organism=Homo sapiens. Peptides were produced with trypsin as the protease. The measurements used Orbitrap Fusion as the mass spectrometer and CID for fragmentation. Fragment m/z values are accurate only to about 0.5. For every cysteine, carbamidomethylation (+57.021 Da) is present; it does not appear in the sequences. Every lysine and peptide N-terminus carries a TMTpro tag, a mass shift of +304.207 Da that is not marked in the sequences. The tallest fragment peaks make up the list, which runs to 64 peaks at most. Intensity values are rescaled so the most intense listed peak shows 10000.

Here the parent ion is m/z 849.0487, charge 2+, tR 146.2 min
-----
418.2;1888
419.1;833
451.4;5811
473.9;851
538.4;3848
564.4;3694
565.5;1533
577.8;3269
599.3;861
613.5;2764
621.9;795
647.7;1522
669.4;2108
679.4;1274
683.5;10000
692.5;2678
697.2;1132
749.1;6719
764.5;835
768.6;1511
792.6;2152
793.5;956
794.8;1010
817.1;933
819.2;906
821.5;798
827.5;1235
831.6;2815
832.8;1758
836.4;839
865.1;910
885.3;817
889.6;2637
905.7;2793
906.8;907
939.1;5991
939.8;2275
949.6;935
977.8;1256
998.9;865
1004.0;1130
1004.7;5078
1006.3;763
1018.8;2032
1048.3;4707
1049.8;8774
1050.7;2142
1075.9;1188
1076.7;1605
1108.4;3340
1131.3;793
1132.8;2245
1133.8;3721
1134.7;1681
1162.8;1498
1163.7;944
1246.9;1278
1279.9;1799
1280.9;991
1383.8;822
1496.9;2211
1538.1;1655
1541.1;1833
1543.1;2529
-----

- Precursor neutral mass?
  The expression (m/z − 1.00728) × 2 evaluates to 1696.083 Da.

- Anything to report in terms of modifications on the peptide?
  None.

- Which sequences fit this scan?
  LFGGLILDIK
Reliability: 0.98

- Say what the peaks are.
  y1	451.4
y7++	538.4
y2	564.4
b2	565.5
y3 or b4	679.4
y4 or b5	792.6
y5 or b6	905.7
y6	1018.8
y7	1075.9
y8	1132.8
b8	1133.8
b8 M+1	1134.7
b9	1246.9
y9	1279.9
y9 M+1	1280.9

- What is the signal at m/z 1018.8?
  The annotation at m/z 1018.8 is y6, which stands for the last 6 residues (LILDIK), charge 1+.

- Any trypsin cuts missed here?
  No, none.